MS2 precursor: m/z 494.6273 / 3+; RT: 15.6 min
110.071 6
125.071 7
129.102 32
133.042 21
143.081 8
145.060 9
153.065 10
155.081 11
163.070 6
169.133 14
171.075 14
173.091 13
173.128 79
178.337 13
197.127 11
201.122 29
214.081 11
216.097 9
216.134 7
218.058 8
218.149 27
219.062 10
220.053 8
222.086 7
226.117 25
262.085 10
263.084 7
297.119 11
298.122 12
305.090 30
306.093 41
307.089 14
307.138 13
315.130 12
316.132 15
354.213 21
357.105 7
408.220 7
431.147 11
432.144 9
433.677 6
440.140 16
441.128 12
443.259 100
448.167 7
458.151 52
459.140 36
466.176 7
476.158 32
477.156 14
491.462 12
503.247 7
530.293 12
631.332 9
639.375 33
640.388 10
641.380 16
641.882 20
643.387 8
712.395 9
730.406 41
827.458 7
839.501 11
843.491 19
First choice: SLSQSKVLPVPQKA [confident]
Modifications: none
Theoretical neutral mass: 1480.8613 Da
Backbone bonds with an ion: 7 of 13
Protein: Beta-casein (CSN2, P02666)
Protein positions: 179-192
Protein's organism: Bos taurus
Measured neutral mass: 1480.860 Da
Ions assigned:
  173.128 a2
  201.122 b2
  218.149 y2
  354.213 PQK internal
  443.259 y4
  503.247 b5
  631.332 b6
  639.375 y6
  641.380 y12(2+)
  641.882 y12(2+) 13C
  712.395 b7-H2O
  730.406 b7
  843.491 b8

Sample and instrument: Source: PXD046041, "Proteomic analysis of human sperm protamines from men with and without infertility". Origin (species): Homo sapiens. Sample conditions: material: sperm; extract: acid-extracted protamines, gel bands of protamine 1 and 2. Peptides were generated by digestion with chymotrypsin. Instrument = Orbitrap Fusion Lumos.